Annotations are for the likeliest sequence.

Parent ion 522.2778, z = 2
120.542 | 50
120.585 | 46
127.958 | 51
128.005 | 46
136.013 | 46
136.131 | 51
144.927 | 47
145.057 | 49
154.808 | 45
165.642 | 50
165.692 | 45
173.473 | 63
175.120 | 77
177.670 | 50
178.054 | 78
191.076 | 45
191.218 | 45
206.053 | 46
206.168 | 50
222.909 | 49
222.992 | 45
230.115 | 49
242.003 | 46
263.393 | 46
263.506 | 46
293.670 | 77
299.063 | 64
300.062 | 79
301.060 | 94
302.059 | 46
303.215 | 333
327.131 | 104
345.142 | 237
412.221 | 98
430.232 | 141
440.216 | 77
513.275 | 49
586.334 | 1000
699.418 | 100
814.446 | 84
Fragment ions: {"y5": 586.33, "y2": 303.22, "b4": 345.14, "b4-H2O": 327.13, "y6": 699.42, "internal PADK": 412.22, "y7": 814.45, "b5-H2O": 440.22, "y5++": 293.67, "y1": 175.12, "precursor-H2O++": 513.28, "b3": 230.12}
Ranking:
1. AGTDIPADKR (0.99)
Mods: none; Chemical formula: C43H74N14O16; Monoisotopic mass: 1042.5407 Da; Protein match: Small ribosomal subunit protein uS13 (rpsM, Q1Q172); Neutral mass: 1042.541 Da; Termini: one end was not made by the enzyme; Stretches of unproven order: A1-T3, P6-D8

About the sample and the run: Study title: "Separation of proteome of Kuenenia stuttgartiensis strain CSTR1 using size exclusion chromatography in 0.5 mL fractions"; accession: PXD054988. Taxon: Candidatus Kuenenia stuttgartensis. Experimental condition: run type: fraction series; strain: CSTR1; material: cell extract; extract: size exclusion fraction F3 (0.5 mL); fraction: F3. Protein digestion was performed with trypsin. Mass spectrometer Orbitrap Fusion, fragmentation HCD.